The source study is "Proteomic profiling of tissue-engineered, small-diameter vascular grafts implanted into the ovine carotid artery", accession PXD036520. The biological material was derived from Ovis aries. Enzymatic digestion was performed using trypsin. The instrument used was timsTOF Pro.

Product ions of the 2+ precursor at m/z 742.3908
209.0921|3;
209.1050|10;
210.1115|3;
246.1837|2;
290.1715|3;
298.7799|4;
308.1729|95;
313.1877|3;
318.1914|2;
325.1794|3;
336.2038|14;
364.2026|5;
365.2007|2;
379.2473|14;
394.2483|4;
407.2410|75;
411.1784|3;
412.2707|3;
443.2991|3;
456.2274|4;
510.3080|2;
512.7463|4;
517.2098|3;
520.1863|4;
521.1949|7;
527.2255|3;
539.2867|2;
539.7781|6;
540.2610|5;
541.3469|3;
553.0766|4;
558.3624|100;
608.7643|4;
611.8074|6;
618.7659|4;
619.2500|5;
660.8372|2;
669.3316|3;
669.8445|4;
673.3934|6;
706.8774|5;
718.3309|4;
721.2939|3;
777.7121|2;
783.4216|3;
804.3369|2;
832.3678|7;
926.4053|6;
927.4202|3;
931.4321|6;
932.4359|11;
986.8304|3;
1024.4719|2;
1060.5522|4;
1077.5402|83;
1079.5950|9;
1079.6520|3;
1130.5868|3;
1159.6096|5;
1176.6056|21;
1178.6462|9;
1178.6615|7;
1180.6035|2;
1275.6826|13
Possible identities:
#1 AHVVPC(+57.02)FDPSKVK - very strong
PTMs: carbamidomethylation on C6; Monoisotopic mass: 1482.7653 Da; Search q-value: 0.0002; Measured neutral mass: 1482.767 Da; Order taken from the database: P5-F7, P9-K11
Fragment assignments: 209.1050 = b2 | 246.1837 = y2 | 308.1729 = b3 | 313.1877 = PSK internal | 336.2038 = HVV internal | 379.2473 = a4 | 407.2410 = b4 | 443.2991 = y4-H2O | 456.2274 = VVPC(+57.02) internal | 520.1863 = PC(+57.02)FD internal | 558.3624 = y5 | 669.3316 = b12++ | 673.3934 = y6 | 706.8774 = y12++ | 926.4053 = b8 | 1077.5402 = y9 | 1176.6056 = y10 | 1275.6826 = y11